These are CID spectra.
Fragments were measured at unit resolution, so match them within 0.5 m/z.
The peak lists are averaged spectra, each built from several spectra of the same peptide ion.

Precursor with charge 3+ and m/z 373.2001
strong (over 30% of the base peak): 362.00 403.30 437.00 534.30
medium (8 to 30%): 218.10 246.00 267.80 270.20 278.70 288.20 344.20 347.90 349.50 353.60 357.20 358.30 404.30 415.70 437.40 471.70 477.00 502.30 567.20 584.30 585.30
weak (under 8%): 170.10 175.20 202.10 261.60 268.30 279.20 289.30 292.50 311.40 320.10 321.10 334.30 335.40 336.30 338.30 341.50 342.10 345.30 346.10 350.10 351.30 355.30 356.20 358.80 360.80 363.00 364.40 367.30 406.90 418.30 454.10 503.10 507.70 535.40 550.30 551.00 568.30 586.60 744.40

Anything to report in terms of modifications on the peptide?
No.

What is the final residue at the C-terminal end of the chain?
Arginine, i.e. R.

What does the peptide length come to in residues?
9 residues in total.

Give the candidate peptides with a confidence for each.
NMKPIMDLR [firm]

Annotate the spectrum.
[(175.20, "y1"), (218.10, "a2"), (246.00, "b2"), (267.80, "y4 2+"), (270.20, "y2-H2O"), (288.20, "y2"), (356.20, "b3-H2O"), (357.20, "b3-NH3"), (358.30, "b6 2+"), (403.30, "y3"), (404.30, "y3 isotope"), (415.70, "b7 2+"), (437.00, "y7 2+"), (502.30, "y8 2+"), (534.30, "y4"), (535.40, "y4 isotope"), (584.30, "b5"), (744.40, "y6")]

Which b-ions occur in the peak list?
b2, b5, b6 and b7.

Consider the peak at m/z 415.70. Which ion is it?
That's b7 2+ at m/z 415.70, in other words the first 7 residues (NMKPIMD), charge 2+.